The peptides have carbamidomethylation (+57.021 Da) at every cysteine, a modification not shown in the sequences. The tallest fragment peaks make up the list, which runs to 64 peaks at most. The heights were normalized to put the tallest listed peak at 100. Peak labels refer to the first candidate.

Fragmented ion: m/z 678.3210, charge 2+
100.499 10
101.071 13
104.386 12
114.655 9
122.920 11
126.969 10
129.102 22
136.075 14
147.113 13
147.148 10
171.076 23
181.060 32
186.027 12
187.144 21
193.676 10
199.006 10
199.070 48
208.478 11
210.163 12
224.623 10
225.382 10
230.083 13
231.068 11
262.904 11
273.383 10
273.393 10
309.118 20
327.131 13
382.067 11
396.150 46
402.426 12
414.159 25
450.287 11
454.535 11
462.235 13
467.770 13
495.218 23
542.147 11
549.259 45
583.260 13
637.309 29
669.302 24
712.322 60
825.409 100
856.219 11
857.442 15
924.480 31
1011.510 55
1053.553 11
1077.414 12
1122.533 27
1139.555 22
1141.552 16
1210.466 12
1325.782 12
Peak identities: imm Q = 101.071; y1-H2O = 129.102; imm Y = 136.075; y1 = 147.113; b2-H2O = 199.070; b3-H2O = 327.131; b4-H2O = 414.159; y4 = 462.235; y5 = 549.259; y6 = 712.322; y7 = 825.409; y8 = 924.480; y9 = 1011.510; y10-NH3 = 1122.533; y10 = 1139.555
Possible peptides:
1) (+42.01)-SSQSVLYSSNNK 0.99
Modified residues: acetylation on the N-terminus
Precursor mass error: -6.7 ppm
Share of listed intensity explained: 46%
Species: Homo sapiens
Measured neutral mass: 1354.627 Da
Order not shown by the fragments: S1-S2, S9-N11

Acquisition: Biological source: Homo sapiens. Digestion protease: trypsin. Fragmentation used: HCD.